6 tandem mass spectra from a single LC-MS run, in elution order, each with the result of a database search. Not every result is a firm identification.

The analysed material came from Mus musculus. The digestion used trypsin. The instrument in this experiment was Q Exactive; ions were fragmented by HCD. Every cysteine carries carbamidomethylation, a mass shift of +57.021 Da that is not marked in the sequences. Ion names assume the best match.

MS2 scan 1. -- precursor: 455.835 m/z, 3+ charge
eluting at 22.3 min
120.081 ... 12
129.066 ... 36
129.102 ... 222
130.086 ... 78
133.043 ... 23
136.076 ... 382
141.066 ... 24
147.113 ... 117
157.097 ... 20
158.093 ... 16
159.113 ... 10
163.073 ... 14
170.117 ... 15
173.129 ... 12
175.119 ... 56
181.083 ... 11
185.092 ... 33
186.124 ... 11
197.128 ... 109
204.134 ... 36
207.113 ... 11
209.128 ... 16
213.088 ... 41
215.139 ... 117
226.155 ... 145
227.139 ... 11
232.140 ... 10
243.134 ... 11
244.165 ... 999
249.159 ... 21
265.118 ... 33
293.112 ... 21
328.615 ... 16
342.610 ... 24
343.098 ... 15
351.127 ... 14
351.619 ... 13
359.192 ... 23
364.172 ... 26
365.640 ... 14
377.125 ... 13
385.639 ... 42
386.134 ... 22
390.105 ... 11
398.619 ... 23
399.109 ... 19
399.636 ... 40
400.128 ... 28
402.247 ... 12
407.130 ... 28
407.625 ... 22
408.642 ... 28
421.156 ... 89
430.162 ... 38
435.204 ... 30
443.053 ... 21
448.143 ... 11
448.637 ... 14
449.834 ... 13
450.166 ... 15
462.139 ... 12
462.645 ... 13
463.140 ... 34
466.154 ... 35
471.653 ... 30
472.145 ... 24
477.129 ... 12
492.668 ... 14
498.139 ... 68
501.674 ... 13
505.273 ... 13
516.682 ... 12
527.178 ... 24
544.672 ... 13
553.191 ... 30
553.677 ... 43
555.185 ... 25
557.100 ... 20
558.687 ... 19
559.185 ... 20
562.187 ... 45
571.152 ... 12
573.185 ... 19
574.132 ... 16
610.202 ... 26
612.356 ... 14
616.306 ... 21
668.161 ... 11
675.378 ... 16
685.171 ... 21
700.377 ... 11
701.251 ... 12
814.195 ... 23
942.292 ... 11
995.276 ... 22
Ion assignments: 147.11 is y1 +K | 204.13 is y2 +G | 435.20 is y4 +AC | 562.19 is y9(2+) | 243.13 is b2 +EL | 573.19 is b4 +YE[Cation:Ca] | 129.10 is y1-H2O | 130.09 is y1-NH3 | 186.12 is y2-H2O | 942.29 is y8-H2O | 471.65 is y8-H2O(2+) | 472.15 is y8-NH3(2+) | 553.68 is y9-NH3(2+) | 215.14 is a2 | 449.83 is parent-H2O(3+) | 133.04 is immonium C(cam) | 136.08 is immonium Y | 450.17 is parent-H2O(3+) M+1
Possible identities:
- ELYEENDACGK, carrying a calcium ion in place of two protons (+37.947 Da) at an undetermined site: moderate, 65%

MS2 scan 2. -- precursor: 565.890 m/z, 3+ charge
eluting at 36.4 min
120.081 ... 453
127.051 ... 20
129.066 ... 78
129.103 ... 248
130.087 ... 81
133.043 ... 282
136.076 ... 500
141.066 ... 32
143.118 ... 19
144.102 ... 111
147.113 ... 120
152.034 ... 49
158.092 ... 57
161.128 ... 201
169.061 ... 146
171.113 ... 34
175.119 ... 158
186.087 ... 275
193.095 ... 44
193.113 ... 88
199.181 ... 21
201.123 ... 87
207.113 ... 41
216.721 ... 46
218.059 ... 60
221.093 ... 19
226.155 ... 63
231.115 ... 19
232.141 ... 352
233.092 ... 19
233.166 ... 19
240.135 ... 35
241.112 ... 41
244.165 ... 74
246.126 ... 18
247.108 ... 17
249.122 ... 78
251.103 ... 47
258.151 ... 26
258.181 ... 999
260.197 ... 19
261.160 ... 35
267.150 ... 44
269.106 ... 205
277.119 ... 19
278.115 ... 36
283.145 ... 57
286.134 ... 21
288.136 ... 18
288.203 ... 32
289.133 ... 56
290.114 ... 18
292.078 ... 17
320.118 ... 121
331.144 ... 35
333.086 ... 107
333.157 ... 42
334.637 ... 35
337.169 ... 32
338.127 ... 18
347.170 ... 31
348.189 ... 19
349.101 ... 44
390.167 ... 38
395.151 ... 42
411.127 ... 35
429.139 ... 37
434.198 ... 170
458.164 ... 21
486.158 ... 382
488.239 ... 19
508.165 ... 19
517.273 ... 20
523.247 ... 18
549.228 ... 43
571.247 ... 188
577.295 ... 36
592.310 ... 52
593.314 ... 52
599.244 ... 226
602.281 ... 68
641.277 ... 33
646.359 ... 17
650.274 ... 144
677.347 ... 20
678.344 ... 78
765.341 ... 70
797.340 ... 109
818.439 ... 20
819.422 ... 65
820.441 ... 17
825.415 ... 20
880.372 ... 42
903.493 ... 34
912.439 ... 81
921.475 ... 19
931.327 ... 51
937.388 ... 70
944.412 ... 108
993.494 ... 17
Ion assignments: no ion series assigned
Possible identities: not identified

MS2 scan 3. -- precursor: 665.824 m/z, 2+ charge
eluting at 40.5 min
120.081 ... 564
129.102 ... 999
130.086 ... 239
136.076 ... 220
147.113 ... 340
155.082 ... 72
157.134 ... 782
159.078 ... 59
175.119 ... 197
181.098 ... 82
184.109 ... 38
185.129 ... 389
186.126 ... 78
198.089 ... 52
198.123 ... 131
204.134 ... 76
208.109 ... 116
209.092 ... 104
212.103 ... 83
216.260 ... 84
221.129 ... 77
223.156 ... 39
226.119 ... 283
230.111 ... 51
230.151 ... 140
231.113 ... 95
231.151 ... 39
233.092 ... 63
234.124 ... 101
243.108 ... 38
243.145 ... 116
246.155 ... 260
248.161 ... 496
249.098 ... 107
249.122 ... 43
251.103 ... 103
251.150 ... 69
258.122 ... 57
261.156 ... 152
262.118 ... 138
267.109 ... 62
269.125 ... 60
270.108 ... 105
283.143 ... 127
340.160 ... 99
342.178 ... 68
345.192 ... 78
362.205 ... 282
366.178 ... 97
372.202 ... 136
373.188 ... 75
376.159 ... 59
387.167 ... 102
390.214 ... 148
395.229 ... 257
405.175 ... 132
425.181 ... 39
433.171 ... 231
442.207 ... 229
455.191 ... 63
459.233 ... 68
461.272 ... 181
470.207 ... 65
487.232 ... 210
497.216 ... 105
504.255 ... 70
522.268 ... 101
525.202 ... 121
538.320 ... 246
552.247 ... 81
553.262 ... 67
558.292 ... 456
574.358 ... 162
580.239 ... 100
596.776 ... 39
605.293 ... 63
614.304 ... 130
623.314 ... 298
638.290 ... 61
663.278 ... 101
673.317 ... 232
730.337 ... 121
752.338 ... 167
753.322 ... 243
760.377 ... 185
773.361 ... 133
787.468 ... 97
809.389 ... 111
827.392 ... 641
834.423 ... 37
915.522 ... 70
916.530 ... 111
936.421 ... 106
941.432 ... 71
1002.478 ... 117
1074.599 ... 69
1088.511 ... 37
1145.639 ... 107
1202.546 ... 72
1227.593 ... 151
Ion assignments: 147.11 is y1 +K | 248.16 is y2 +T | 395.23 is y3 +F | 558.29 is y4 +Y | 673.32 is y5 +N[Deamidated] | 730.34 is y6 +G | 827.39 is y7 +P | 941.43 is y8 +N | 1088.51 is y9 +F | 1202.55 is y10 +N | 243.15 is b2 +KN | 390.21 is b3 +F | 504.26 is b4 +N | 773.36 is b7 +PGN[Deamidated] | 936.42 is b8 +Y | 129.10 is y1-H2O | 130.09 is y1-NH3 | 230.15 is y2-H2O | 809.39 is y7-H2O | 226.12 is b2-NH3 | 372.20 is b3-H2O | 373.19 is b3-NH3 | 487.23 is b4-NH3 | 269.13 is internal-NPG | 270.11 is internal-PGN[Deamidated] | 376.16 is internal-NFN | 433.17 is internal-PGN[Deamidated]Y | 580.24 is internal-PGN[Deamidated]YF | 120.08 is immonium F | 136.08 is immonium Y
Possible identities:
- KNFNPGN[Deamidated]YFTK: very high, 99%
Modifications: deamidation on N7
Theoretical neutral mass: 1329.6354 Da
Cleavages seen: 10 of 10
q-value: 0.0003

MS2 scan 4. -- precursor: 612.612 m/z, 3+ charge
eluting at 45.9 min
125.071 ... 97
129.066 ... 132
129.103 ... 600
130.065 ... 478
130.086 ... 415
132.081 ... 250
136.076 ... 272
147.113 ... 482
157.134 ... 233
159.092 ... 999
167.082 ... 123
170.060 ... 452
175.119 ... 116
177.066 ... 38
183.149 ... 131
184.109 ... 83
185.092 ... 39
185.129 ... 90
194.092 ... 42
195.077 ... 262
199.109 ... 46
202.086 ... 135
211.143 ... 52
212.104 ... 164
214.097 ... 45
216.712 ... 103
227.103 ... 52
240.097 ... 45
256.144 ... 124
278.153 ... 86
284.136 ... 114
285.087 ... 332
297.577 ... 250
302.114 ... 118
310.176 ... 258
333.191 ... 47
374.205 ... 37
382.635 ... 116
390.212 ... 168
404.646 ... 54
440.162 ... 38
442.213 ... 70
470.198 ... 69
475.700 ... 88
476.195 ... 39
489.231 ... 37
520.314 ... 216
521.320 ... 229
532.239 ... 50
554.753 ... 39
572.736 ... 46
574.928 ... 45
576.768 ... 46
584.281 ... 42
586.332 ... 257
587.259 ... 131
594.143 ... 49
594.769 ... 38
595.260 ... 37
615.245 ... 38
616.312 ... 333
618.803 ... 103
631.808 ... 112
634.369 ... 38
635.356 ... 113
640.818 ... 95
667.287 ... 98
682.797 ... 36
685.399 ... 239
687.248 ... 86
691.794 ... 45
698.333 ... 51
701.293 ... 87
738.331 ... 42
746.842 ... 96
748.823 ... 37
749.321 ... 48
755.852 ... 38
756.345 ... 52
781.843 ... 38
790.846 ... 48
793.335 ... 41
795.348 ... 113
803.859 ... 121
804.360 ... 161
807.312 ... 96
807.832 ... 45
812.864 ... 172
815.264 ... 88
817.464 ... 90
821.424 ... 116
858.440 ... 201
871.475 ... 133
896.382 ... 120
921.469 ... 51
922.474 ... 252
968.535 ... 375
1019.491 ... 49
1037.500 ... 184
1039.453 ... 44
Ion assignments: 147.11 is y1 +K | 333.19 is y2 +W | 390.21 is y3 +G | 616.31 is y5 +PE | 858.44 is y8 +GGK | 698.33 is y13(2+) | 755.85 is y14(2+) +D | 812.86 is y15(2+) +N | 212.10 is b2 +NP | 594.14 is b5 +NDD[Cation:Ca] | 129.10 is y1-H2O | 130.09 is y1-NH3 | 746.84 is y14-H2O(2+) | 803.86 is y15-H2O(2+) | 804.36 is y15-NH3(2+) | 194.09 is b2-H2O | 195.08 is b2-NH3 | 184.11 is a2 | 159.09 is immonium W
Possible identities:
- NPNDDLTAVGGKPEGWK, carrying a calcium ion in place of two protons (+37.947 Da) at an undetermined site: high, 90%

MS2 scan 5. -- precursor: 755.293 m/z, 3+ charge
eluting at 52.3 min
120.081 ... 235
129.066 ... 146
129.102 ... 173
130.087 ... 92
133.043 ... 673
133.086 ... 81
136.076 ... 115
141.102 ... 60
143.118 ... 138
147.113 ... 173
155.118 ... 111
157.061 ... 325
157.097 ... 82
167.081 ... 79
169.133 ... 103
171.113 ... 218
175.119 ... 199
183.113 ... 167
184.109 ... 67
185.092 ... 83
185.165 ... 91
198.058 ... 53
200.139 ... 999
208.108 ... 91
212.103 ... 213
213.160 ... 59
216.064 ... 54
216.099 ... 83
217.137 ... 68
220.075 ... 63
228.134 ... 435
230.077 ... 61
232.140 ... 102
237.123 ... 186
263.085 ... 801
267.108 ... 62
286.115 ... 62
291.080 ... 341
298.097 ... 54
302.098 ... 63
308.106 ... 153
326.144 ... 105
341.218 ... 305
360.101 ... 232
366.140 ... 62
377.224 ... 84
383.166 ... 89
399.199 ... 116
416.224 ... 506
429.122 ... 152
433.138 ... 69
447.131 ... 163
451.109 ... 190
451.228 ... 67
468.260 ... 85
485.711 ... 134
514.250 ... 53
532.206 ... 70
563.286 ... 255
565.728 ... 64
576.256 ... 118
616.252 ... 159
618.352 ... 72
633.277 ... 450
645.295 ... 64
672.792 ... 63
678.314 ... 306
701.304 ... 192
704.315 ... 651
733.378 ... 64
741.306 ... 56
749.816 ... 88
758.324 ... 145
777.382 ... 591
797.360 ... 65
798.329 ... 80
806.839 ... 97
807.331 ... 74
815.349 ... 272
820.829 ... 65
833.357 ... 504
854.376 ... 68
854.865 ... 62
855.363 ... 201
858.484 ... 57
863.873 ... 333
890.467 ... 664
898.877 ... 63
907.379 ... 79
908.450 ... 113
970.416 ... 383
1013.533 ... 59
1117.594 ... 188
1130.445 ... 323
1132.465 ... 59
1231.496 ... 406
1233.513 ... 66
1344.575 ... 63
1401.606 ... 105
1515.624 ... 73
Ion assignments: no ion series assigned
Possible identities: no confident match

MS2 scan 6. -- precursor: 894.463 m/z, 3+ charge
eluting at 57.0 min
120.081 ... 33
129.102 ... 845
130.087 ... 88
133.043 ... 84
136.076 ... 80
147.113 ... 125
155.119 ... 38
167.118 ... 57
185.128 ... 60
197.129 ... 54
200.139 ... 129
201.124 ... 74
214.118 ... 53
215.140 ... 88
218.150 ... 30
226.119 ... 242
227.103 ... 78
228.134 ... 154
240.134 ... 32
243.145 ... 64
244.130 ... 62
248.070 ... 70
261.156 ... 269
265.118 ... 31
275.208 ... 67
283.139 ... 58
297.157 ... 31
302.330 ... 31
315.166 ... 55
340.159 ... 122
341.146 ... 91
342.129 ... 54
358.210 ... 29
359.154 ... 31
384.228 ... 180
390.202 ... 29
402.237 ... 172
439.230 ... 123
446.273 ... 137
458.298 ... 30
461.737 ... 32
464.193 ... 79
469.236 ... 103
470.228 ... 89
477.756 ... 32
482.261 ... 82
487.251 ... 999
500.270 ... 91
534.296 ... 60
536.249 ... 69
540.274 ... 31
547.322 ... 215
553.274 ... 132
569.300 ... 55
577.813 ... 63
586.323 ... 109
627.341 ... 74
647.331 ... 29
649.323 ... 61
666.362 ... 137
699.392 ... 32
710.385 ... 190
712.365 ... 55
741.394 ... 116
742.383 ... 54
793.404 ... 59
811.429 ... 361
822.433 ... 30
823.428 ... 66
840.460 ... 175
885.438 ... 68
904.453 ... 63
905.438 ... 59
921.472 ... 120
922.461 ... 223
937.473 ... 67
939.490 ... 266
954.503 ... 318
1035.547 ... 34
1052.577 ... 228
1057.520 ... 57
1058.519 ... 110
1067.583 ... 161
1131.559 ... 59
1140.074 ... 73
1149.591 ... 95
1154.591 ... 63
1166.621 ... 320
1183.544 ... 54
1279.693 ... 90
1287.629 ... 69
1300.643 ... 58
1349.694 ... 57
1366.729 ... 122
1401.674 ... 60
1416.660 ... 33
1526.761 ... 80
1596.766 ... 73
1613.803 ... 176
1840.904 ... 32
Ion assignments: 147.11 is y1 +K | 275.21 is y2 +K | 446.27 is y4 +GN | 547.32 is y5 +T | 710.39 is y6 +Y | 811.43 is y7 +T | 939.49 is y8 +Q | 1052.58 is y9 +L | 1166.62 is y10 +N | 1279.69 is y11 +L | 1366.73 is y12 +S | 1526.76 is y13 +C | 1613.80 is y14 +S | 1840.90 is y16 +NI | 1140.07 is y20(2+) | 402.24 is b4 | 627.34 is b6 +PQ | 741.39 is b7 +N | 840.46 is b8 +V | 954.50 is b9 +N | 477.76 is b9(2+) | 1067.58 is b10 +I | 534.30 is b10(2+) | 577.81 is b11(2+) +S | 1401.67 is b13 +CS | 129.10 is y1-H2O | 130.09 is y1-NH3 | 921.47 is y8-H2O | 922.46 is y8-NH3 | 461.74 is y8-NH3(2+) | 1035.55 is y9-NH3 | 1149.59 is y10-NH3 | 1349.69 is y12-NH3 | 1596.77 is y14-NH3 | 1131.56 is y20-NH3(2+) | 384.23 is b4-H2O | 482.26 is b5-NH3 | 823.43 is b8-NH3 | 937.47 is b9-NH3 | 469.24 is b9-NH3(2+) | 569.30 is b11-NH3(2+) | 649.32 is b12-NH3(2+) | 1058.52 is b19-H2O(2+) | 200.14 is internal-NI-CO | 201.12 is internal-IS | 214.12 is internal-NV | 226.12 is internal-PQ | 228.13 is internal-NI | 243.15 is internal-NK | 248.07 is internal-SC | 265.12 is internal-TY | 297.16 is internal-NIS-H2O | 315.17 is internal-NIS | 340.16 is internal-PQN | 439.23 is internal-PQNV | 553.27 is internal-PQNVN | 666.36 is internal-PQNVNI | 133.04 is immonium C(cam) | 136.08 is immonium Y
Possible identities:
- KTATPQNVNISCSLNLQTYTGNKK with an M+1 precursor: very high, 99%
Modifications: only the fixed ones
Theoretical neutral mass: 2679.3650 Da
Cleavages seen: 18 of 23
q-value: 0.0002
Protein match: Protein-glutamine gamma-glutamyltransferase 4 (Tgm4, Q8BZH1)